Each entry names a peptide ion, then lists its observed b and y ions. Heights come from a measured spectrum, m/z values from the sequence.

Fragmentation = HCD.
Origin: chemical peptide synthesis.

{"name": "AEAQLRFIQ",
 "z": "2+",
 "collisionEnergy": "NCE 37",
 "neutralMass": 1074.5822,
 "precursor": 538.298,
 "ms2": {"147.076": [43, "y1"], "201.087": [72, "b2"], "260.160": [6, "y2"], "272.124": [8, "b3"], "335.188": [4, "b6(2+)"], "400.183": [3, "b4"], "407.229": [1, "y3"], "563.330": [24, "y4"], "669.368": [27, "b6"], "676.414": [51, "y5"], "804.473": [38, "y6"], "816.436": [27, "b7"], "875.510": [100, "y7"], "929.520": [10, "b8"], "1004.552": [4, "y8"]}}

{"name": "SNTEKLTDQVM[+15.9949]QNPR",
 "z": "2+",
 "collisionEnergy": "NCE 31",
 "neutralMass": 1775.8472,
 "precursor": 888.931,
 "ms2": {"175.119": [2, "y1"], "202.082": [6, "b2"], "272.172": [8, "y2"], "303.130": [7, "b3"], "386.215": [3, "y3"], "432.173": [7, "b4"], "514.273": [3, "y4"], "560.267": [3, "b5"], "661.309": [6, "y5"], "673.348": [24, "y11(2+)"], "673.352": [24, "b6"], "737.870": [3, "y12(2+)"], "760.377": [4, "y6"], "774.399": [4, "b7"], "788.393": [5, "y13(2+)"], "845.415": [1, "y14(2+)"], "888.436": [37, "y7"], "889.426": [100, "b8"], "1003.463": [9, "y8"], "1017.485": [1, "b9"], "1104.510": [21, "y9"], "1116.553": [2, "b10"], "1217.594": [15, "y10"], "1345.689": [4, "y11"], "1474.732": [1, "y12"], "1505.690": [1, "b13"]}}

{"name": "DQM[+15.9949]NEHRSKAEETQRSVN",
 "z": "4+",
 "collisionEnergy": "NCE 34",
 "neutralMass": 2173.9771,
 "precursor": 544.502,
 "ms2": {"133.061": [100, "y1"], "232.129": [2, "y2"], "244.093": [21, "b2"], "352.688": [3, "y6(2+)"], "391.128": [5, "b3"], "464.191": [2, "b7(2+)"], "475.262": [12, "y4"], "514.597": [11, "y13(3+)"], "517.249": [2, "y9(2+)"], "524.895": [2, "b13(3+)"], "557.612": [4, "y14(3+)"], "571.754": [3, "b9(2+)"], "595.626": [21, "y15(3+)"], "603.321": [20, "y5"], "619.615": [7, "b15(3+)"], "644.638": [56, "y16(3+)"], "648.626": [21, "b16(3+)"], "671.794": [2, "b11(2+)"], "681.648": [28, "b17(3+)"], "702.863": [2, "y12(2+)"], "704.369": [15, "y6"], "736.315": [3, "b12(2+)"], "771.393": [4, "y13(2+)"], "833.411": [6, "y7"], "962.454": [2, "y8"], "1033.491": [2, "y9"]}}

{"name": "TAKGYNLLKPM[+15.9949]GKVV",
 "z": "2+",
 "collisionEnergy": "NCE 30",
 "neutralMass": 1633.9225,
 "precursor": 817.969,
 "ms2": {"173.092": [12, "b2"], "301.187": [19, "b3"], "358.208": [35, "b4"], "521.272": [21, "b5"], "635.315": [17, "b6"], "646.359": [100, "y6"], "709.895": [50, "b13(2+)"], "731.926": [49, "y13(2+)"], "748.399": [27, "b7"], "759.429": [67, "b14(2+)"], "767.445": [14, "y14(2+)"], "774.454": [36, "y7"], "861.483": [38, "b8"], "887.538": [18, "y8"], "989.578": [39, "b9"], "1114.665": [26, "y10"], "1277.729": [13, "y11"], "1334.750": [20, "y12"]}}

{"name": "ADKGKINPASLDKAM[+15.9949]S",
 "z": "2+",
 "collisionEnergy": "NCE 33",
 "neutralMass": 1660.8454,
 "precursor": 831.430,
 "ms2": {"253.085": [44, "y2"], "315.166": [29, "b3"], "324.122": [18, "y3"], "372.188": [48, "b4"], "452.217": [69, "y4"], "500.283": [50, "b5"], "567.244": [45, "y5"], "669.872": [22, "b13(2+)"], "674.350": [33, "y13(2+)"], "680.328": [23, "y6"], "705.391": [43, "b14(2+)"], "727.410": [73, "b7"], "738.398": [69, "y14(2+)"], "767.360": [25, "y7"], "778.909": [27, "b15(2+)"], "895.500": [22, "b9"], "935.450": [100, "y9"], "1049.493": [35, "y10"], "1162.577": [25, "y11"], "1210.643": [33, "b12"]}}

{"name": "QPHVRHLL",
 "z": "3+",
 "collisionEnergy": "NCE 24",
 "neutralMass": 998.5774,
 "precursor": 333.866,
 "ms2": {"132.102": [57, "y1"], "245.186": [27, "y2"], "269.677": [2, "y4(2+)"], "309.677": [3, "b5(2+)"], "319.211": [22, "y5(2+)"], "378.207": [9, "b6(2+)"], "382.245": [5, "y3"], "387.740": [67, "y6(2+)"], "434.749": [100, "b7(2+)"], "436.267": [38, "y7(2+)"], "538.346": [20, "y4"], "637.414": [13, "y5"], "774.473": [5, "y6"]}}

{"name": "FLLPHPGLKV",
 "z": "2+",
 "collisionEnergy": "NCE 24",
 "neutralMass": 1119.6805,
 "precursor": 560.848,
 "ms2": {"118.086": [1, "y1"], "246.181": [6, "y2"], "261.160": [75, "b2"], "325.703": [4, "y6(2+)"], "374.244": [28, "b3"], "430.771": [31, "y8(2+)"], "487.313": [4, "y9(2+)"], "502.308": [4, "b9(2+)"], "513.340": [21, "y5"], "608.355": [10, "b5"], "650.398": [5, "y6"], "747.451": [100, "y7"], "860.535": [36, "y8"], "875.514": [6, "b8"], "973.619": [2, "y9"], "1003.609": [1, "b9"]}}

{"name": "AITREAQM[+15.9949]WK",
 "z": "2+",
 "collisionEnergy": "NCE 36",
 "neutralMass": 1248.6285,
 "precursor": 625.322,
 "ms2": {"147.113": [87, "y1"], "185.128": [16, "b2"], "333.192": [53, "y2"], "385.711": [9, "b7(2+)"], "442.277": [11, "b4"], "459.229": [7, "b8(2+)"], "480.228": [9, "y3"], "533.261": [3, "y8(2+)"], "571.320": [15, "b5"], "642.357": [31, "b6"], "770.416": [100, "b7"], "808.366": [4, "y6"], "917.451": [44, "b8"], "1065.515": [4, "y8"], "1103.530": [3, "b9"]}}

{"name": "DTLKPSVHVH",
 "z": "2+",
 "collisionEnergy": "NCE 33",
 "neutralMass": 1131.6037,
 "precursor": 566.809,
 "ms2": {"156.077": [100, "y1"], "217.082": [15, "b2"], "255.145": [15, "y2"], "330.166": [2, "b3"], "338.182": [2, "y6(2+)"], "392.204": [9, "y3"], "402.230": [10, "y7(2+)"], "439.740": [13, "b8(2+)"], "458.261": [1, "b4"], "458.772": [1, "y8(2+)"], "489.274": [2, "b9(2+)"], "491.272": [2, "y4"], "509.296": [3, "y9(2+)"], "555.314": [1, "b5"], "578.305": [3, "y5"], "642.346": [1, "b6"], "675.357": [60, "y6"], "741.414": [7, "b7"], "803.452": [8, "y7"], "878.473": [8, "b8"], "916.536": [1, "y8"], "977.541": [12, "b9"]}}

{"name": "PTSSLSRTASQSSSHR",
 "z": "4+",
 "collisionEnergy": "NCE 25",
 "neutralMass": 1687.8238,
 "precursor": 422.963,
 "ms2": {"175.119": [18, "y1"], "199.108": [27, "b2"], "200.109": [18, "y3(2+)"], "287.139": [45, "y8(3+)"], "287.141": [45, "y5(2+)"], "312.178": [21, "y2"], "399.210": [67, "y3"], "401.866": [15, "y11(3+)"], "451.241": [29, "b9(2+)"], "486.242": [100, "y4"], "494.757": [39, "b10(2+)"], "497.582": [55, "y14(3+)"], "531.264": [69, "y15(3+)"], "558.779": [31, "y10(2+)"], "558.786": [31, "b11(2+)"], "573.274": [92, "y5"], "602.295": [34, "y11(2+)"], "602.302": [34, "b12(2+)"], "658.837": [36, "y12(2+)"], "702.353": [85, "y13(2+)"], "745.869": [28, "y14(2+)"]}}

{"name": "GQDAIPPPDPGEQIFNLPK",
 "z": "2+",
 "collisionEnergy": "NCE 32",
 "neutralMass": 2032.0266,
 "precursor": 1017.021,
 "ms2": {"147.113": [6, "y1"], "186.087": [13, "b2"], "244.166": [62, "y2"], "301.114": [58, "b3"], "372.151": [60, "b4"], "485.235": [12, "b5"], "571.814": [12, "y10(2+)"], "618.361": [10, "y5"], "726.380": [75, "y13(2+)"], "774.906": [100, "y14(2+)"], "1142.620": [77, "y10"], "1354.700": [24, "y12"], "1451.753": [20, "y13"], "1548.806": [57, "y14"]}}

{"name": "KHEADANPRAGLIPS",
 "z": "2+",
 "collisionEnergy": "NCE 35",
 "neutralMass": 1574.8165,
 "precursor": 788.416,
 "ms2": {"203.103": [100, "y2"], "266.161": [30, "b2"], "316.187": [4, "y3"], "395.204": [10, "b3"], "466.241": [4, "b4"], "574.284": [3, "b11(2+)"], "581.268": [6, "b5"], "630.826": [20, "b12(2+)"], "652.305": [2, "b6"], "687.368": [21, "b13(2+)"], "713.430": [1, "y7"], "724.368": [22, "y14(2+)"], "735.894": [2, "b14(2+)"], "766.348": [4, "b7"], "810.483": [22, "y8"], "924.526": [8, "y9"], "995.563": [36, "y10"], "1019.502": [1, "b9"], "1110.590": [14, "y11"], "1147.560": [1, "b11"], "1181.627": [30, "y12"], "1260.644": [4, "b12"], "1310.670": [39, "y13"], "1373.728": [6, "b13"], "1447.729": [2, "y14"]}}

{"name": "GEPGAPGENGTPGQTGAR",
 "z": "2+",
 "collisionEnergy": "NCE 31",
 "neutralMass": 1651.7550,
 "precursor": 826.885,
 "ms2": {"187.071": [5, "b2"], "284.124": [12, "b3"], "404.225": [7, "y4"], "412.183": [26, "b5"], "509.235": [6, "b6"], "621.297": [90, "y13(2+)"], "656.816": [7, "y14(2+)"], "686.358": [68, "y7"], "733.853": [67, "y16(2+)"], "787.406": [7, "y8"], "844.427": [22, "y9"], "958.470": [29, "y10"], "1087.513": [12, "y11"], "1144.534": [13, "y12"], "1241.587": [100, "y13"], "1466.698": [8, "y16"]}}

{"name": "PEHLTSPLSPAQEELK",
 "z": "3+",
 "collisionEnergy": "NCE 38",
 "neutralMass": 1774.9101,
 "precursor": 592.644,
 "ms2": {"147.113": [47, "y1"], "227.103": [14, "b2"], "260.197": [34, "y2"], "289.650": [6, "b5(2+)"], "333.166": [14, "b6(2+)"], "364.162": [55, "b3"], "381.693": [36, "b7(2+)"], "389.239": [13, "y3"], "407.719": [65, "y7(2+)"], "451.235": [6, "y8(2+)"], "477.246": [32, "b4"], "518.282": [24, "y4"], "578.293": [17, "b5"], "646.341": [32, "y5"], "665.325": [68, "b6"], "717.378": [63, "y6"], "814.430": [100, "y7"], "875.462": [12, "b8"], "901.463": [47, "y8"]}}